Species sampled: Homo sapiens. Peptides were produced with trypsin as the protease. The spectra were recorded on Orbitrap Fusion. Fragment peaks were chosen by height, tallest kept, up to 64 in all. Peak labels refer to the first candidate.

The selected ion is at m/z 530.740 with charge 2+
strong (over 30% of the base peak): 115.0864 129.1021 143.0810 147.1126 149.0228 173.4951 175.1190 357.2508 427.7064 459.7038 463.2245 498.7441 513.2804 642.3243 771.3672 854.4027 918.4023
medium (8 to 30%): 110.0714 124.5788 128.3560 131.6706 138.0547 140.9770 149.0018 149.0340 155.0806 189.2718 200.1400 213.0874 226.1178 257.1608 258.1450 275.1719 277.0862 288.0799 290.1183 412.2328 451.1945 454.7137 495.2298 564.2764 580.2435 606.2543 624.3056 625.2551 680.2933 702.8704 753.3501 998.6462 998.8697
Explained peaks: 147.1126 (y1) | 275.1719 (y2) | 412.2328 (y3) | 513.2804 (y4) | 642.3243 (y5) | 771.3672 (y6) | 918.4023 (y7) | 459.7038 (y7++) | 143.0810 (b2) | 290.1183 (b3) | 129.1021 (y1-H2O) | 257.1608 (y2-H2O) | 258.1450 (y2-NH3) | 753.3501 (y6-H2O) | 854.4027 (y7-CH4SO) | 427.7064 (y7-CH4SO++) | 451.1945 (y7-NH3++) | 226.1178 (b3-CH4SO) | 115.0864 (a2) | 498.7441 (p-CH4SO++) | 277.0862 (internal-M(+15.99)E) | 110.0714 (imm(H))
Peptide candidates:
1. AAM(+15.99)EETHQK [99%]
Modified residues: oxidation on M3
Theoretical neutral mass: 1059.4655 Da
Explained intensity: 57%
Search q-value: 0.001
Source protein: Myosin phosphatase Rho-interacting protein (MPRIP, Q6WCQ1)
Position in protein: 729-737
Protein's organism: Homo sapiens
Termini: one end was not made by the enzyme
Order not fixed by the main ion series: none